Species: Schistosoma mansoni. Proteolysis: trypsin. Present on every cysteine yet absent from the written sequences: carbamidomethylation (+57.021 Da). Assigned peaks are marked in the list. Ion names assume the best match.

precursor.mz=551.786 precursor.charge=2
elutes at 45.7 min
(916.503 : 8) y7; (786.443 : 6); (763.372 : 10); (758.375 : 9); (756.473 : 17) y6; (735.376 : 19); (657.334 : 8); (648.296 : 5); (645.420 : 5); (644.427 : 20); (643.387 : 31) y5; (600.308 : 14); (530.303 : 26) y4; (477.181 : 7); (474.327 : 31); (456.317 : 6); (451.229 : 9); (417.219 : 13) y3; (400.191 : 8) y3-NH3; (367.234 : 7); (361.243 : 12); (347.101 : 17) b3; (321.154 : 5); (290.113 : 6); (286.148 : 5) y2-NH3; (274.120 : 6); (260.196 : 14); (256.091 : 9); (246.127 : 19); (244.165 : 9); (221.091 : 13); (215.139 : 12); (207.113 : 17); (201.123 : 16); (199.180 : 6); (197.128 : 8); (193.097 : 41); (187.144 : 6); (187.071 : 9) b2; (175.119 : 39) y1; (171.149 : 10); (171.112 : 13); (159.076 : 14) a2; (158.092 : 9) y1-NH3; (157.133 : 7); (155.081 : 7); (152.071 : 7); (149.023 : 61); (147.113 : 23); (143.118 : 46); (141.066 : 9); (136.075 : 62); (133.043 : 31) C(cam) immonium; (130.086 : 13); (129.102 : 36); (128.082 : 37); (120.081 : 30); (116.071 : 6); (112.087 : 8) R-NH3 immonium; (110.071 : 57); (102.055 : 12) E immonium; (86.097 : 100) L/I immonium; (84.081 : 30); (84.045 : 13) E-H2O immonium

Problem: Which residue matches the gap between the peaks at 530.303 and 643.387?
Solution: The gap is 113.084, which matches leucine or isoleucine (L/I), residue mass 113.084.

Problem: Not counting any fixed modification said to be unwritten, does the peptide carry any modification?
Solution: No, there is none to report.

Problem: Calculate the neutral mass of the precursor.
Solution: Neutral mass: 1101.557 Da; formula: (m/z − 1.00728) × 2.

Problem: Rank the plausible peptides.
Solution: GECILINQR, 0.99

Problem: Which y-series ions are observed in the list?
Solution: y1, y3, y4, y5, y6 and y7.

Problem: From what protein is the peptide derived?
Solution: Caspase-3 (C4Q500), residues 57 to 65.

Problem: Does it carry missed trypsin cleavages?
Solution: None were missed.